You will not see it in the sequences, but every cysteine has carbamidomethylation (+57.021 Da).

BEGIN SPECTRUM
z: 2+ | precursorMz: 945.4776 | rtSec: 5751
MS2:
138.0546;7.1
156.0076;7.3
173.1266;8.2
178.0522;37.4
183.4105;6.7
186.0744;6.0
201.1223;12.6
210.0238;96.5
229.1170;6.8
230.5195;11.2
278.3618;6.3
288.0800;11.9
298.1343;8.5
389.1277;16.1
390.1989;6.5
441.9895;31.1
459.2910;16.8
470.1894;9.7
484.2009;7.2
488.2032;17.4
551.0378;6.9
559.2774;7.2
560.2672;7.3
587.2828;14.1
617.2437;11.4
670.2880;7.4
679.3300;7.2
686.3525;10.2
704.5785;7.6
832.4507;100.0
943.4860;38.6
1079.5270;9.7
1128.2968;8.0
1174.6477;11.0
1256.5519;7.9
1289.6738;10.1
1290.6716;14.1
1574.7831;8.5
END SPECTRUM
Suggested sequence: VTDGDLDTLQPFENVVK - 90%
Modified residues: none
Chemical formula: C83H132N20O30
Monoisotopic mass: 1888.9418 Da
Share of listed intensity explained: 50%
Bond coverage: 7 of 16
Protein's organism: Homo sapiens
Order not fixed by the main ion series: V1-T2, G4-D5, T8-Q10, P11-E13, N14-K17
Fragment assignments: 173.13 (a2); 201.12 (b2); 288.08 (internal DGD); 298.13 (b3-H2O); 389.13 (internal TDGD); 459.29 (y4); 470.19 (b5-H2O); 488.20 (b5); 587.28 (internal PFENV); 686.35 (internal PFENVV); 832.45 (y7); 943.49 (y8-NH3); 1174.65 (y10); 1289.67 (y11); 1290.67 (y11 iso1); 1574.78 (y14)

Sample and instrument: Taxonomy: Homo sapiens. Experimental condition: run type: pooled QC. Proteolysis: trypsin. Recorded with HCD fragmentation (instrument: Q Exactive Plus).